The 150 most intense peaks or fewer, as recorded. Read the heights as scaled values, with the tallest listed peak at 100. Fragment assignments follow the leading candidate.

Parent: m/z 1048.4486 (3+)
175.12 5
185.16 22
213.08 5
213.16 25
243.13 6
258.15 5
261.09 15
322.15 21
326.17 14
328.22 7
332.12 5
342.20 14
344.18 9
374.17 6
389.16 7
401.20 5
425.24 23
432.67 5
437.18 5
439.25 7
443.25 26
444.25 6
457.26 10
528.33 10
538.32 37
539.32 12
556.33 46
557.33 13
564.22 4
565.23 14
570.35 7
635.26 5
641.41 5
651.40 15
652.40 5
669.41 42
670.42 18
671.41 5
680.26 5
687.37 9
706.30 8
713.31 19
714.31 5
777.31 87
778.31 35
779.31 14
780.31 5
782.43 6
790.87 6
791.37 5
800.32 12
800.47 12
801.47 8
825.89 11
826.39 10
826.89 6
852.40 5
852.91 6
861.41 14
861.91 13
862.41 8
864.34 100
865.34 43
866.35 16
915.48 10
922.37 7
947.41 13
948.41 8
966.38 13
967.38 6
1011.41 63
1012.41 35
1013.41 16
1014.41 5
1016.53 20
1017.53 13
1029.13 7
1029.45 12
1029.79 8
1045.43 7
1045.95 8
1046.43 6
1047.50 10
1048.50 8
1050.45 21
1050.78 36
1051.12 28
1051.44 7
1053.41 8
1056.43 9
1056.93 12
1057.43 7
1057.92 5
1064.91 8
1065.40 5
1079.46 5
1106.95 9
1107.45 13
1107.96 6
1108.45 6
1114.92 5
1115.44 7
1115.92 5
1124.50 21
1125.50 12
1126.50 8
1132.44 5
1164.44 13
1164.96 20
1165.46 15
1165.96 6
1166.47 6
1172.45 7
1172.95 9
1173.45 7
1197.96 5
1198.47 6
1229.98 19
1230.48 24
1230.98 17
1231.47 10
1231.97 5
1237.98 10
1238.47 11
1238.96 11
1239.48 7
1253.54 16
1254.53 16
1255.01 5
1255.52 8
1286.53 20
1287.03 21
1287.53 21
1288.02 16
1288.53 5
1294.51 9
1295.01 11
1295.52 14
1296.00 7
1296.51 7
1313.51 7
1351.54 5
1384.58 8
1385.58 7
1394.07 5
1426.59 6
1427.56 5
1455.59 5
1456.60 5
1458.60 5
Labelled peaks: 175.12 = y1 +R; 322.15 = y2 +M[Oxidation]; 437.18 = y3 +D; 565.23 = y4 +Q; 680.26 = y5 +D; 777.31 = y6 +P; 389.16 = y6 2+; 864.34 = y7 +S; 432.67 = y7 2+; 1011.41 = y8 +F; 1124.50 = y9 +L; 1253.54 = y10 +E; 1384.58 = y11 +M; 1455.59 = y12 +A; 1114.92 = y19 2+; 1172.45 = y20 2+ +D; 1237.98 = y21 2+ +M; 1294.51 = y22 2+ +L; 213.16 = b2 +VI; 342.20 = b3 +E; 443.25 = b4 +T; 556.33 = b5 +L; 669.41 = b6 +L; 915.48 = b8 +MD; 1016.53 = b9 +T; 258.15 = y2-CH4SO; 332.12 = y5-NH3 2+; 713.31 = y6-CH4SO; 947.41 = y8-CH4SO; 425.24 = b4-H2O; 538.32 = b5-H2O; 651.40 = b6-H2O; 782.43 = b7-H2O; 185.16 = a2; 528.33 = a5; 641.41 = a6; 213.08 = internal-PD; 243.13 = internal-IE; 261.09 = internal-ME; 326.17 = internal-IET-H2O; 328.22 = internal-TLL; 344.18 = internal-IET; 374.17 = internal-MEL; 457.26 = internal-IETL; 444.25 = b4 iso1; 539.32 = b5-H2O iso1; 557.33 = b5 iso1; 670.42 = b6 iso1; 671.41 = b6 iso2; 714.31 = y6-CH4SO iso1; 778.31 = y6 iso1; 779.31 = y6 iso2; 780.31 = y6 iso3; 865.34 = y7 iso1; 866.35 = y7 iso2; 948.41 = y8-CH4SO iso1; 1012.41 = y8 iso1; 1013.41 = y8 iso2; 1014.41 = y8 iso3; 1017.53 = b9 iso1; 1125.50 = y9 iso1; 1126.50 = y9 iso2; 1172.95 = y20 2+ iso1; 1173.45 = y20 2+ iso2; 1295.01 = y22 2+ iso1; 1295.52 = y22 2+ iso2; 1385.58 = y11 iso1; 1456.60 = y12 iso1
Candidate: VIETLLMDTPSSYEAAMELFSPDQDM[Oxidation]R with a calcium ion in place of two protons (+37.947 Da); the site is not settled - 0.90
From protein: Uteroglobin (SCGB1A1, P11684); Position in protein: 30-56; Observed mass: 3142.324 Da

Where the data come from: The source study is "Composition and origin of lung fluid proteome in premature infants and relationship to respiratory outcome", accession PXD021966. The sample was prepared from Homo sapiens. The sample: material: tracheal aspirate; clinical group: intubated premature infant with lung injury. Cleavage enzyme: trypsin. Spectra were recorded on Q Exactive using HCD fragmentation.